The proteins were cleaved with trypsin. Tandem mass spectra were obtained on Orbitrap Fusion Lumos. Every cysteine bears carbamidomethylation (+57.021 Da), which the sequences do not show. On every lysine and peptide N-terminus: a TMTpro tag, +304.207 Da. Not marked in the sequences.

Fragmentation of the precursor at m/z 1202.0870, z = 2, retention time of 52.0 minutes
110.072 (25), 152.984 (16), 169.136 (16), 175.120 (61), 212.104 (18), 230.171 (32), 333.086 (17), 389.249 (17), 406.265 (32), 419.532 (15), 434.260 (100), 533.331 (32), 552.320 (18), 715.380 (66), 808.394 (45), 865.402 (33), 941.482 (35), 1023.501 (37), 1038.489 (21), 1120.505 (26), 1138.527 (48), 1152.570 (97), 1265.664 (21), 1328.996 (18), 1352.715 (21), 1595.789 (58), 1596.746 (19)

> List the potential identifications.
EVCDGWSLPNPEYYTLR
Estimated probability: 99%
Competing matches: nothing close

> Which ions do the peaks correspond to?
434.26: b1+; 1152.57: y9+; 715.38: y5+; 175.12: y1+; 1595.79: y13+; 1138.53: b7+; 808.39: b4+; 941.48: y7+; 865.40: b5+; 406.27: a1+; 533.33: b2+; 1120.51: b7-H2O+; 1352.72: y11+; 1265.66: y10+; 1038.49: y8-NH3+; 552.32: y4+; 212.10: int. PN; 333.09: int. CDG; 389.25: y3+